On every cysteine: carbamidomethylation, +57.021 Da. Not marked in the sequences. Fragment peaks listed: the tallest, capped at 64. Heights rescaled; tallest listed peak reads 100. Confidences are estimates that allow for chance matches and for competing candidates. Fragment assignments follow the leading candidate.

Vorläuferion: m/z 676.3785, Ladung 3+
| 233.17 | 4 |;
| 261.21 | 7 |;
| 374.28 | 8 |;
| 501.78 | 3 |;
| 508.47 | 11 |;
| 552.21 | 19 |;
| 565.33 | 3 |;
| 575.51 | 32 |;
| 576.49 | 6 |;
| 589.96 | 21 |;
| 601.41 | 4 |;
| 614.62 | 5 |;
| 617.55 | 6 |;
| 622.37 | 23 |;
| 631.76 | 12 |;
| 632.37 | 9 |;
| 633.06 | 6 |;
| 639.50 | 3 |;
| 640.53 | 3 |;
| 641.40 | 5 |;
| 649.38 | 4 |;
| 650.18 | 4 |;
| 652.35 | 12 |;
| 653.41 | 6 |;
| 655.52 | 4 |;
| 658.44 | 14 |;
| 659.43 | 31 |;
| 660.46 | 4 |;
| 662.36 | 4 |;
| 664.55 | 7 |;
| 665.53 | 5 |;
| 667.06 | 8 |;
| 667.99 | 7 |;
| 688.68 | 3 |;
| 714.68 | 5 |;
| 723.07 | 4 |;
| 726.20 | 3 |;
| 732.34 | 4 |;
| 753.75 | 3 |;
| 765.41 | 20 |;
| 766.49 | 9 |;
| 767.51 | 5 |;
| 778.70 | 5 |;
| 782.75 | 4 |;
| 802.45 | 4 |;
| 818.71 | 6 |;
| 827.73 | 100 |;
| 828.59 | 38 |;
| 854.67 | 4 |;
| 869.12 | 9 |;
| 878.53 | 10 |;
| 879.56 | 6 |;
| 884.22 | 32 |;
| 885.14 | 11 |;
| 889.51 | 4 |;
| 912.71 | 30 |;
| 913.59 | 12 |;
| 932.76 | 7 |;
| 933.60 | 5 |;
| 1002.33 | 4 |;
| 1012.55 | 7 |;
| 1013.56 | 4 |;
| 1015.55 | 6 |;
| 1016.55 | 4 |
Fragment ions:
565.33: y(5)
652.35: y(6)
765.41: y(7)
878.53: y(8)
1015.55: y(9)
508.47: y(9) 2+
827.73: y(15) 2+
552.21: y(15) 3+
884.22: y(16) 2+
589.96: y(16) 3+
622.37: y(17) 3+
261.21: b(2)
374.28: b(3)
1012.55: b(9)
575.51: b(10) 2+
631.76: b(11) 2+
912.71: b(16) 2+
233.17: a(2)
653.41: y(6) M+1
766.49: y(7) M+1
879.56: y(8) M+1
1013.56: b(9) M+1
1016.55: y(9) M+1
Assignment: YPLPETVLVHILSFVDGK [very high, 99%]
Modified residues: none | Calculated mass: 2026.1139 Da | Precursor error: -0.1 ppm | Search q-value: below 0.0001 | Precursor neutral mass: 2026.114 Da | Order taken from the database: P4-V9, F14-D16, G17-K18

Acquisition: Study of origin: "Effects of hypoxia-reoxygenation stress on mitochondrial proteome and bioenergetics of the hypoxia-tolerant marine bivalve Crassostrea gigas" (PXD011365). Species: Magallana gigas. Recorded for this sample: material: gill mitochondria; extract: phosphoprotein-enriched mitochondrial proteins. Enzyme used for proteolysis: trypsin. Dissociation method: CID. MS2 resolution: low (0.5 m/z tolerance).